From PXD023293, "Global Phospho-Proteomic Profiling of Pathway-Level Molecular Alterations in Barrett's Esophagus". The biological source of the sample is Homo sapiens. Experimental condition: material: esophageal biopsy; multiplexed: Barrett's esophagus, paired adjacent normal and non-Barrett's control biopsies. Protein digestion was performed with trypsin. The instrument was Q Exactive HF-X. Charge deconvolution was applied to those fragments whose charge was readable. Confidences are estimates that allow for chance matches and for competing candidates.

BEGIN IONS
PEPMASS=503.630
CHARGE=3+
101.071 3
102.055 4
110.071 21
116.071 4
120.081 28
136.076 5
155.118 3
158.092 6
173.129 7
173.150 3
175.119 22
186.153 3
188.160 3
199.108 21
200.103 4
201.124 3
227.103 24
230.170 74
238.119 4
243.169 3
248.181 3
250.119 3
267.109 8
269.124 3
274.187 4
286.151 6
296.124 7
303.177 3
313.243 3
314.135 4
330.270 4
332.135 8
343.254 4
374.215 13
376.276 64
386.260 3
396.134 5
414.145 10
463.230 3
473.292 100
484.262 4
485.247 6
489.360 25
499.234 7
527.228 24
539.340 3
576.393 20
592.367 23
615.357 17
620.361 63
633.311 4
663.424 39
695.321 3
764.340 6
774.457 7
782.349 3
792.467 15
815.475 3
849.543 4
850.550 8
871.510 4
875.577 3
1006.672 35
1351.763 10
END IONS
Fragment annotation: 376.276 y1 +K(+229.16) | 489.360 y2 +L | 576.393 y3 +S | 663.424 y4 +S | 792.467 y5 +E | 473.292 b2 +K(+229.16)D | 620.361 b3 +F | 774.457 y5-H2O | 871.510 y6-H2O | 330.270 a1 | 592.367 a3 | 173.129 SL-CO internal | 199.108 PE-CO internal | 201.124 SL internal | 227.103 PE internal | 296.124 PES-H2O internal | 314.135 PES internal | 102.055 E immonium | 120.081 F immonium | 230.170 intact tag
Likeliest peptide: K(+229.16)DFPESSLK(+229.16)
Probability correct: 90%
Other candidates: (+229.16)-KDFPESSLK(+229.16) (confidence 5%)
Too few site-determining ions to place the modification firmly.
Explained intensity: 64% | Protein's organism: Homo sapiens